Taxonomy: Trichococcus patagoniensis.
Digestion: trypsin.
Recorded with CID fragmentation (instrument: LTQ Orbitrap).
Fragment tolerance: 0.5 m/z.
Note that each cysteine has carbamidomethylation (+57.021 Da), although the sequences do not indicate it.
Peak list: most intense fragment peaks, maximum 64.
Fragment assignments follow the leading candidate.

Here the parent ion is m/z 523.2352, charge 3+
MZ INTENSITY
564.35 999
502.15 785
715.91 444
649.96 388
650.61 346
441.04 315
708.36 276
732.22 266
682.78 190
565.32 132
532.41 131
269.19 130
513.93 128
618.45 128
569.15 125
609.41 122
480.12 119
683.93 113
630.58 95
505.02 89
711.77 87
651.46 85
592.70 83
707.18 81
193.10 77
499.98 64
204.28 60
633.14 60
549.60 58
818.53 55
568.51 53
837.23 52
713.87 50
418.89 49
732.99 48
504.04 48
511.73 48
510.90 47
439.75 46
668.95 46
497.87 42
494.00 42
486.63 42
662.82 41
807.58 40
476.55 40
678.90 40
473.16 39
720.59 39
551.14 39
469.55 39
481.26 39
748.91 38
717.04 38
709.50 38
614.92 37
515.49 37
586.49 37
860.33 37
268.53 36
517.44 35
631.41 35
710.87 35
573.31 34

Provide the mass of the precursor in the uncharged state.
1566.684 Da = 3 × (m/z − 1.00728).

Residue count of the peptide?
Length: 14 residues.

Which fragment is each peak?
b2 at 269.19, y7^2 at 418.89, b4 at 441.04, y4 at 480.12, y4 13C at 481.26, b6-H2O at 551.14, y10^2 at 564.35, b6 at 569.15, b11-H2O^2 or y5 at 609.41, b11^2 at 618.45, y12^2 at 649.96, b12^2 at 682.78, y6 at 708.36, y6 13C at 709.50, b13^2 at 711.77, y13^2 at 715.91, b7 at 732.22, b8 at 860.33

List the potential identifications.
HMGDAGYKVEM[Oxidation]EGK [0.99]

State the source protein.
Chaperone protein DnaK (dnaK, A0A2T5ILN3), residues 70 to 83.

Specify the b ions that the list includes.
b2, b4, b6, b7, b8, b11, b12 and b13.

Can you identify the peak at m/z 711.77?
It is b13^2 at m/z 711.77: the first 13 residues (HMGDAGYKVEMEG), charge 2+.